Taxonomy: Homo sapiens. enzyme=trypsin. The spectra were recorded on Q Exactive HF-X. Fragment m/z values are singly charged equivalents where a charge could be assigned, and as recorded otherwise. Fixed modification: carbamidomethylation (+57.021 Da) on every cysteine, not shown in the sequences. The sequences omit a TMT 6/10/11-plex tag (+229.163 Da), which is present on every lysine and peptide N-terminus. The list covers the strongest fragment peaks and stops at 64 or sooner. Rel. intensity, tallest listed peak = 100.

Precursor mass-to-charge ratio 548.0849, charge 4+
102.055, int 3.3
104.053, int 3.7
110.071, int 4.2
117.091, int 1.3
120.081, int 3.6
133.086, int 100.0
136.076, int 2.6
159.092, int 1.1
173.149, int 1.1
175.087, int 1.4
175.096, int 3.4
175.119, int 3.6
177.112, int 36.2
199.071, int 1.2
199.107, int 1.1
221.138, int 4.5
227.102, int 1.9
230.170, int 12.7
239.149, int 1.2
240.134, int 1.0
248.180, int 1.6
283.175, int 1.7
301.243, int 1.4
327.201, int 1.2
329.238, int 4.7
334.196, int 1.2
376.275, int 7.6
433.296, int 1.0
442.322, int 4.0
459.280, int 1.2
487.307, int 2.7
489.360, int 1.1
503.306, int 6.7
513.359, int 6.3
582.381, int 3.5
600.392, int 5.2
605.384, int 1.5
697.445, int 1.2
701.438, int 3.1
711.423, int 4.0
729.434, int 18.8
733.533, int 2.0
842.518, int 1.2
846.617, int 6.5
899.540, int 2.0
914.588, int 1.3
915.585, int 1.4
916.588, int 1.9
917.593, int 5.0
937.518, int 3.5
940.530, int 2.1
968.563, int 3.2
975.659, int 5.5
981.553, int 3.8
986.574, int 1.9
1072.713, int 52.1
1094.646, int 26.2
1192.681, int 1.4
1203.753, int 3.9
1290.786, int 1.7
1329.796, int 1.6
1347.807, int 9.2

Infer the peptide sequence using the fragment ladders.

A precursor at m/z 548.0849 with charge 4+ means a neutral mass of 2188.310 Da.

y series, C-terminal residue first, counted from water plus a proton (19.018):
y1 376.275: +357.257 = K(+229.16)
y2 733.533: +357.258 = K(+229.16)
y3 846.617: +113.084 = L/I
y4 975.659: +129.042 = E
y5 1072.713: +97.054 = P
y6 1203.753: +131.040 = M
y7 1290.786: +87.033 = S
y8 1347.807: +57.021 = G
Whole peptide (MH+) minus the last y ion: 841.51 = unidentified residues

In the b series, reading runs from the N-terminus and begins at a proton (1.007):
b1 329.238: +328.231 = V with the terminal +229.16
b2 442.322: +113.084 = L/I
b3 513.359: +71.037 = A
b4 600.392: +87.033 = S
b5 729.434: +129.042 = E
b6 842.518: +113.084 = L/I
b7 899.540: +57.022 = G
b8 986.574: +87.034 = S

Result: VIASELGSMPELKK, 2188.311 Da (calculated). Telling L from I takes more than these masses.

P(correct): 0.99
Ion assignments:
y5 1072.71
b5 729.43
cleaved tag 230.17
y8 1347.81
y1 376.28
y3 846.62
b3 513.36
y4 975.66
b4 600.39
b1 329.24
b2 442.32
b5-H2O 711.42
y6 1203.75
immonium M 104.05
b4-H2O 582.38
immonium E 102.06
b8-H2O 968.56
a5 701.44
b7 899.54
y2 733.53
b8 986.57
y7 1290.79
y8-H2O 1329.80
a1 301.24
int. PELK 697.45
b6 842.52